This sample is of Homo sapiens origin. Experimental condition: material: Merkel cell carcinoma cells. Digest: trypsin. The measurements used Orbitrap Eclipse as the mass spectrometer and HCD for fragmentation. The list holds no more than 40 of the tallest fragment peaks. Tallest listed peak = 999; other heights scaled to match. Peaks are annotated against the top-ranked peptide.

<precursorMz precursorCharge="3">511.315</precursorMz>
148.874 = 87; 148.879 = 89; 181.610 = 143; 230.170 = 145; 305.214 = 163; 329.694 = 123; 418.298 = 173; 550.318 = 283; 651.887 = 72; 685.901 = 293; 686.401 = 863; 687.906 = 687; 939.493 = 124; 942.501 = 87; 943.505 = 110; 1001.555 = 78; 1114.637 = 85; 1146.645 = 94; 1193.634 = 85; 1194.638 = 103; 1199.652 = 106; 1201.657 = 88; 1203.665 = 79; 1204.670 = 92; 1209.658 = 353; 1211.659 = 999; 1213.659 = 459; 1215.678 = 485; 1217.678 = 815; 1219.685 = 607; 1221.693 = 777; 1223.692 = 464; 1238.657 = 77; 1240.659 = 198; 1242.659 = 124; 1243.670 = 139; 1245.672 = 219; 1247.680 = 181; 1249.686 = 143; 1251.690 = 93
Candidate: unknown
Precursor neutral mass: 1530.923 Da